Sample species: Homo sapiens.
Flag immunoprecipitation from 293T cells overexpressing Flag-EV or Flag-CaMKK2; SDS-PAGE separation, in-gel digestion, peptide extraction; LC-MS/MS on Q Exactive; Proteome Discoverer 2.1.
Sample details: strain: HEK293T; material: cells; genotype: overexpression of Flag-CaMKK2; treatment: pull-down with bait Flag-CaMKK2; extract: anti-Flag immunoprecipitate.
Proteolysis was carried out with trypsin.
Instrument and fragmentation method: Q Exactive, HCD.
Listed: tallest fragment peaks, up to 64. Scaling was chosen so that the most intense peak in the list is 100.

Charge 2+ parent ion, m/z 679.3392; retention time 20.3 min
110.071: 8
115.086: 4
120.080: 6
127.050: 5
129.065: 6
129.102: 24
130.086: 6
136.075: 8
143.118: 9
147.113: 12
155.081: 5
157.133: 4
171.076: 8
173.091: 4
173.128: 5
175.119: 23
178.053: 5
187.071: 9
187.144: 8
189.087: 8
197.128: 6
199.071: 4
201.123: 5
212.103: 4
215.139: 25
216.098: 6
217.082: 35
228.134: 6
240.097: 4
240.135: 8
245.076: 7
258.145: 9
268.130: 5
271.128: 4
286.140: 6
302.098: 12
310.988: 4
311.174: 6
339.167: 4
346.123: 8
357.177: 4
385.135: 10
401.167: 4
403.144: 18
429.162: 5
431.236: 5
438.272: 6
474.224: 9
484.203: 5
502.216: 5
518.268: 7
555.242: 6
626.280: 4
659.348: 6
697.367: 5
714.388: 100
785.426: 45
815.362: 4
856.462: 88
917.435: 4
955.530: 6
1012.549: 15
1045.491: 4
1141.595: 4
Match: TDEGVAAPVSGGAAR - 99%
Formula: C55H92N18O22 | Monoisotopic mass: 1356.6634 Da | Error: +0.4 ppm | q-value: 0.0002 | Protein: Bridge-like lipid transfer protein family member 3A (BLTP3A, Q6BDS2) | Taxon: Homo sapiens
Identified fragments: [(714.388, "y8"), (856.462, "y10"), (785.426, "y9"), (217.082, "b2"), (175.119, "y1"), (403.144, "b4"), (1012.549, "y12"), (302.098, "internal DEG"), (385.135, "b4-H2O"), (187.071, "internal EG"), (189.087, "a2"), (240.135, "internal AAP"), (346.123, "b3"), (245.076, "internal DE"), (518.268, "y6"), (955.530, "y11"), (286.140, "internal EGV"), (197.128, "internal PV"), (228.134, "internal GVA"), (129.065, "internal GA"), (555.242, "b6-H2O"), (502.216, "b5"), (484.203, "b5-H2O"), (431.236, "y5"), (268.130, "internal EGV-H2O"), (697.367, "y8-NH3"), (357.177, "internal EGVA"), (199.071, "b2-H2O"), (1141.595, "y13"), (626.280, "b7-H2O"), (401.167, "internal DEGV")]